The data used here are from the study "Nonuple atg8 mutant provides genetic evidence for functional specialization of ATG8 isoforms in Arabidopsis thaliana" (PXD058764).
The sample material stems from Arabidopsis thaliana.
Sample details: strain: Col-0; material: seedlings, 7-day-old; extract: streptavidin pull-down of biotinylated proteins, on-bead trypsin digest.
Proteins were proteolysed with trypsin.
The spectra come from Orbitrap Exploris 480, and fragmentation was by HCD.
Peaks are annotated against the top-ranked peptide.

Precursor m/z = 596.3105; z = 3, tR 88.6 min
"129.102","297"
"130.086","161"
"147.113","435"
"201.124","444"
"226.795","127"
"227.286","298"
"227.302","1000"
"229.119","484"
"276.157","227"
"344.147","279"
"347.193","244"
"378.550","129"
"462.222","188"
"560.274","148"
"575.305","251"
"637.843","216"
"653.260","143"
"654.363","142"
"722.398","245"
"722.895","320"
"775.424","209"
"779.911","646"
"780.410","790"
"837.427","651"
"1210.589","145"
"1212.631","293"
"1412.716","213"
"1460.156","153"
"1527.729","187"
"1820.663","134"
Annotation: y1 +K (147.113), y2 +E (276.157), y3 +A (347.193), y4 +D (462.222), y5 +I (575.305), y7 +SI (775.424), y13++ (722.398), y14++ +D (779.911), y15++ +D (837.427), b2 +LD (229.119), b3 +D (344.147), b11 (1212.631), y1-H2O (129.102), y1-NH3 (130.086), a2 (201.124), y13++ isotope (722.895), y14++ isotope (780.410)
Possible identities:
#1 LDDAVNRVESIIDAEK (prob. 0.99)
PTMs: none | Precursor mass error: -0.7 ppm | Backbone bonds with an ion: 9 of 15 | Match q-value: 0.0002 | Measured neutral mass: 1785.910 Da | Residues whose order the peaks leave open: A4-E9, S10-I11